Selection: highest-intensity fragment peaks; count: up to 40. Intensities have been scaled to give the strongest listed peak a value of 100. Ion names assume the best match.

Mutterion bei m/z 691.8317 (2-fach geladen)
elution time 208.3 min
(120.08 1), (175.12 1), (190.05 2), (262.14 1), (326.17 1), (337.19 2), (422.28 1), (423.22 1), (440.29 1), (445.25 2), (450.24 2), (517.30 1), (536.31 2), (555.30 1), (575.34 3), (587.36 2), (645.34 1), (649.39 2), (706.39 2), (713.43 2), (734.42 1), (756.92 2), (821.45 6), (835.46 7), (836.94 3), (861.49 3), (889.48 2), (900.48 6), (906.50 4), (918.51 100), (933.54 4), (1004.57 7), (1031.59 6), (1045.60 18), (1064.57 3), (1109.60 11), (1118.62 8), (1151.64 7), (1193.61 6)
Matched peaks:
262.14,y2+
575.34,y5+
906.50,y8+
1064.57,y10+
1193.61,y11+
190.05,b1+
Proposed sequence: [Acetyl]-M[Oxidation]EGTSLMSLIDK
Probability: 90%
Alternative assignments: nothing close
PTMs: acetylation on the N-terminus and oxidation on M1
Theoretical neutral mass: 1381.6469 Da
Precursor error: +1.4 ppm
Matched intensity: 8%
Measured neutral mass: 1381.649 Da
Stretches of unproven order: G3-T4, S5-M7, S8-I10, D11-K12

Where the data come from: The study's record names Homo sapiens and Toxoplasma gondii RH. Recorded for this sample: strain: RH AP2XII-1 mAID / AP2XI-2 mAID; material: infected human foreskin fibroblast cells; genotype: AP2XII-1 and AP2XI-2 conditional double knockdown (auxin-inducible degron); treatment: indole-3-acetic acid (AP2 depletion); time: 48 h; medium: DMEM with 10% fetal bovine serum. Proteolytic enzyme: trypsin. MS used: Q Exactive HF.